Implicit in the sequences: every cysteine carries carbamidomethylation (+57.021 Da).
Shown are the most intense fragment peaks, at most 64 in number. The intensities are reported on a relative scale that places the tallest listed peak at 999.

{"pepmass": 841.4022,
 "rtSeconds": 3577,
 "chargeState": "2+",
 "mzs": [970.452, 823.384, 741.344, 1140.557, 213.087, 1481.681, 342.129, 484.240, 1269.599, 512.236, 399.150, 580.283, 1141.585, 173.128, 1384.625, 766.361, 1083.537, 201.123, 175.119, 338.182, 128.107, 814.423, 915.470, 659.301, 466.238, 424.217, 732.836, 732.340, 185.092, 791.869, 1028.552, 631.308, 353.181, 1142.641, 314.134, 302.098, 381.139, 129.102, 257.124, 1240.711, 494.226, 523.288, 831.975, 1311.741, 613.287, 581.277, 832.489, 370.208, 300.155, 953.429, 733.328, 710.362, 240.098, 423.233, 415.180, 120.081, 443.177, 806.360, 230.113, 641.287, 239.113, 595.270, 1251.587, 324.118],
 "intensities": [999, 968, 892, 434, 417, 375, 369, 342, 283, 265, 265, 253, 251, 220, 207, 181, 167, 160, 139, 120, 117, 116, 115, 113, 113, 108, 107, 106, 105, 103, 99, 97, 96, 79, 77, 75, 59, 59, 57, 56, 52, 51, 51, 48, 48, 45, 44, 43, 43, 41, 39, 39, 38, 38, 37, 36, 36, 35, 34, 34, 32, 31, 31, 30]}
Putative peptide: VTPDEGLFGWNQYR, 0.99
PTMs: none
Calculated mass: 1680.7896 Da
Explained intensity: 77%
Backbone bonds with an ion: 13 of 13
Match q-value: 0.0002
From protein: Uncharacterized protein (PSYICH_LOCUS1702, A0A9P0CBI3)
Location: 192-205
Protein's organism: Psylliodes chrysocephalus
Neutral mass: 1680.790 Da
Order not fixed by the main ion series: none
Fragment assignments:
970.452  y(7)
823.384  y(6)
741.344  y(12)^2
1140.557  y(9)
213.087  int PD
1481.681  y(12)
342.129  int PDE
1269.599  y(10)
512.236  int PDEGL
399.150  int PDEG
580.283  y(4)
173.128  a(2)
1384.625  y(11)
766.361  y(5)
1083.537  y(8)
201.123  b(2)
175.119  y(1)
338.182  y(2)
659.301  int PDEGLF
466.238  y(3)
732.836  y(12)-NH3^2
732.340  y(12)-H2O^2
185.092  int PD-CO
791.869  y(13)^2
314.134  int TPD
302.098  int DEG
300.155  int EGL
953.429  y(7)-NH3
415.180  int DEGL
120.081  imm(F)
443.177  int TPDE
806.360  y(6)-NH3
1251.587  y(10)-H2O
324.118  int PDE-H2O

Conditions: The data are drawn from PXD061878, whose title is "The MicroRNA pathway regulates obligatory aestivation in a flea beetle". Sample organism: Psylliodes chrysocephalus. Conditions of this sample: material: whole body, adult females (pool of 4). Digested with trypsin. Setup: Q Exactive, HCD.